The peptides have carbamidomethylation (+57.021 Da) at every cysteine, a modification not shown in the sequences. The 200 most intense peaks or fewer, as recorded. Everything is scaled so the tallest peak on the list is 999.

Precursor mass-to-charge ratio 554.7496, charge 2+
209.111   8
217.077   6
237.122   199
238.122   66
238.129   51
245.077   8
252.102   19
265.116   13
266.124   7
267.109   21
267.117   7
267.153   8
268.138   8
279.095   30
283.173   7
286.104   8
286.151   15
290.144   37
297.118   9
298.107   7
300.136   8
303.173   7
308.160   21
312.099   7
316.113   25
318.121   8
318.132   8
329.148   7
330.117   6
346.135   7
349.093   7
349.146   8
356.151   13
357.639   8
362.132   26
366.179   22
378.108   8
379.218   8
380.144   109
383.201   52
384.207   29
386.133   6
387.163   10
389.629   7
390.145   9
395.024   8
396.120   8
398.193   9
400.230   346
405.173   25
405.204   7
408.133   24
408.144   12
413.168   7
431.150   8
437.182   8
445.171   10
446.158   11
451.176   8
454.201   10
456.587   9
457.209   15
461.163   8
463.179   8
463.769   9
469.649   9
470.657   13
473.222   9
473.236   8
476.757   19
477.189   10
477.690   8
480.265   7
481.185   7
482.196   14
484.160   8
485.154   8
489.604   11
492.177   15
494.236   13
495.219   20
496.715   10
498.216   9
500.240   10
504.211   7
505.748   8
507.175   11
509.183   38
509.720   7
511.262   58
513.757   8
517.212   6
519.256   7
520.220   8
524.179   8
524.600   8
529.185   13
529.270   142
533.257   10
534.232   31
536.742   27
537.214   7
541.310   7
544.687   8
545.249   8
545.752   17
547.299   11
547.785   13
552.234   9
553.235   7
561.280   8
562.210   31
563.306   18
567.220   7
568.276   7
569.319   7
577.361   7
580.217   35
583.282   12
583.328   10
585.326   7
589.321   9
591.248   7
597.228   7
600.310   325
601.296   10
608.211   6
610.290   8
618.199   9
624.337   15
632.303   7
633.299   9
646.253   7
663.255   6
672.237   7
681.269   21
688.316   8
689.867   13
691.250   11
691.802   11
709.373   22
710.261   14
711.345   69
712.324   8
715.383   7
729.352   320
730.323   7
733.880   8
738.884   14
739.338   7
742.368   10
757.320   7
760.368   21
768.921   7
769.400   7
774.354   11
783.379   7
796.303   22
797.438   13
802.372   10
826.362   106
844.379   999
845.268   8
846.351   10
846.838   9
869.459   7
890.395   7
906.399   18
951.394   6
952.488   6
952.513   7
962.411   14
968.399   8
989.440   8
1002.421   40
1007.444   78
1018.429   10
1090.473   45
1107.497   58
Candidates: {"TYDEAEPQR": 0.99}
Mods: none
Error: +1.2 ppm
Share of listed intensity explained: 64%
Cleavages seen: 7 of 8
Taxon: Caulobacter vibrioides
Residues whose order the peaks leave open: Q8-R9
Labelled peaks: [(303.173, "y2"), (400.230, "y3"), (529.270, "y4"), (600.310, "y5"), (729.352, "y6"), (844.379, "y7"), (1007.444, "y8"), (265.116, "b2"), (380.144, "b3"), (509.183, "b4"), (580.217, "b5"), (286.151, "y2-NH3"), (383.201, "y3-NH3"), (511.262, "y4-H2O"), (583.282, "y5-NH3"), (711.345, "y6-H2O"), (712.324, "y6-NH3"), (826.362, "y7-H2O"), (989.440, "y8-H2O"), (495.219, "y8-H2O²⁺"), (362.132, "b3-H2O"), (562.210, "b5-H2O"), (691.250, "b6-H2O"), (237.122, "a2"), (245.077, "int DE"), (279.095, "int YD"), (316.113, "int DEA"), (384.207, "y3-NH3 13C")]

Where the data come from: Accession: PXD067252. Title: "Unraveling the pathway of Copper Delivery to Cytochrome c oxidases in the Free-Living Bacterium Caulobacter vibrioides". The sample under study is from Caulobacter vibrioides NA1000. Experimental condition: strain: NA1000; material: whole cells. Protein cleavage by trypsin. Measurements were performed with timsTOF Pro as the instrument.